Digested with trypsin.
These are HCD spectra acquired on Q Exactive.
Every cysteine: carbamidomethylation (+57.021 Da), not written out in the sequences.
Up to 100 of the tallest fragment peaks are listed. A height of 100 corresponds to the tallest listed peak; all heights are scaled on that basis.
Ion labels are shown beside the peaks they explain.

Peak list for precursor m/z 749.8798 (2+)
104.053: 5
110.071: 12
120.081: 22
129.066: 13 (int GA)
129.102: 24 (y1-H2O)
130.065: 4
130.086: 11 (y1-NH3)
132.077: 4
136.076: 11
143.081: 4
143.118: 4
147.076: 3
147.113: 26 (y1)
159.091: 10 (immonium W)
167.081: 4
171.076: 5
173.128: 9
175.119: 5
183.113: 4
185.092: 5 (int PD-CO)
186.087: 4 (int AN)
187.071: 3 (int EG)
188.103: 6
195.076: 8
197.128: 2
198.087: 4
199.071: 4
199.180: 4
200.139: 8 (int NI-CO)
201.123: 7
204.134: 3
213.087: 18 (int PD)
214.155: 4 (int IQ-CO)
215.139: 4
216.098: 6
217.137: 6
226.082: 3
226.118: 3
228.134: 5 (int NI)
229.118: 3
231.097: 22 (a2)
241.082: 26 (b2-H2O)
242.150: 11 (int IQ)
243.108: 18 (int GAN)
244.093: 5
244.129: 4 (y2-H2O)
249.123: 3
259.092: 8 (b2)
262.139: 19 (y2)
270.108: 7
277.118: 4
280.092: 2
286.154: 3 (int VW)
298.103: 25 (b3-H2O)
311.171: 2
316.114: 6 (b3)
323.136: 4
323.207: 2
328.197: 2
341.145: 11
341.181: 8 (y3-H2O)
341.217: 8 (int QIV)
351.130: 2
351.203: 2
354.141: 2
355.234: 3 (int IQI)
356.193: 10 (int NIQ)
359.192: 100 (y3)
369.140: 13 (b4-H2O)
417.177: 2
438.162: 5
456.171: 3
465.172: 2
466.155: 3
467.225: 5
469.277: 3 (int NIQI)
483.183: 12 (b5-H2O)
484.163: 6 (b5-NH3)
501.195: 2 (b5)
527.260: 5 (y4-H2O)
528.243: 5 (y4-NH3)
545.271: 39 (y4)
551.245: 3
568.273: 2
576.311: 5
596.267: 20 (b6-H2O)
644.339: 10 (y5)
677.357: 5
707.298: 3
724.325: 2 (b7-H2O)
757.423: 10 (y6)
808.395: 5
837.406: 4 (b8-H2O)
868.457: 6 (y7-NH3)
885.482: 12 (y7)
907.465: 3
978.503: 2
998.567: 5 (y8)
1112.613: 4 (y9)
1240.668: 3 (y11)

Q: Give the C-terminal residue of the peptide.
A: Lysine [K].

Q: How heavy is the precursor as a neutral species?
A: With 1.00728 as the proton mass, (m/z − 1.00728) × 2 = 1497.745 Da.

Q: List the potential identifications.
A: EEGANIQIVWPDK
Match confidence: 99%